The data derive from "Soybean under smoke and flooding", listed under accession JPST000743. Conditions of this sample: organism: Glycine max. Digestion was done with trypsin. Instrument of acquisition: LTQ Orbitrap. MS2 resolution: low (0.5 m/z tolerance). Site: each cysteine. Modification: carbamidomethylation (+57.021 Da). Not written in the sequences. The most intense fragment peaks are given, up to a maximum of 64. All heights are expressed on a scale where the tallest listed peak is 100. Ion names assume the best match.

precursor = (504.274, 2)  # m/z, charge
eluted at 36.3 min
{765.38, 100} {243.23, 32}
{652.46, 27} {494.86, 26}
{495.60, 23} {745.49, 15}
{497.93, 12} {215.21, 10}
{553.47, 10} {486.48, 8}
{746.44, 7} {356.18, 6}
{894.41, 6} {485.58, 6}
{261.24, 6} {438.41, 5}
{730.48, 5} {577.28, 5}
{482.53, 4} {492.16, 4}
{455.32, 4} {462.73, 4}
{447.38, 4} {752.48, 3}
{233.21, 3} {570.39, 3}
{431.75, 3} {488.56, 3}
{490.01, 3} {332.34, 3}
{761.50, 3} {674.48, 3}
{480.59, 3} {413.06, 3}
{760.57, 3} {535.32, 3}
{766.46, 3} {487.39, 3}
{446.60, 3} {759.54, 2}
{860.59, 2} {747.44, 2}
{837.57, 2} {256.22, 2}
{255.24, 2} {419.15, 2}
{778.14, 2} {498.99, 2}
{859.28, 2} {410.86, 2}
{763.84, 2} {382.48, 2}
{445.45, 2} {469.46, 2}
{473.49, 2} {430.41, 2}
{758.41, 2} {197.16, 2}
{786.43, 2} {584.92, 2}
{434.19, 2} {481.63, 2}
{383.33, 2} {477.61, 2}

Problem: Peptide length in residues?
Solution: A total of 9 residues.

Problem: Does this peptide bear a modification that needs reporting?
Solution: Nope.

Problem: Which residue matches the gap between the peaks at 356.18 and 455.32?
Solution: The peaks are 99.14 apart, matching valine (V) with residue mass 99.07.

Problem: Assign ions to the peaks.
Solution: 215.21 a2+; 243.23 b2+; 356.18 b3+; 455.32 b4+; 495.60 parent-H2O++; 535.32 y5-H2O+; 553.47 y5+; 570.39 b5+; 652.46 y6+; 765.38 y7+; 766.46 y7+ isotope; 894.41 y8+

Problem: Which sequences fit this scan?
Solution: IEIVDFSGK [almost certain, 99%]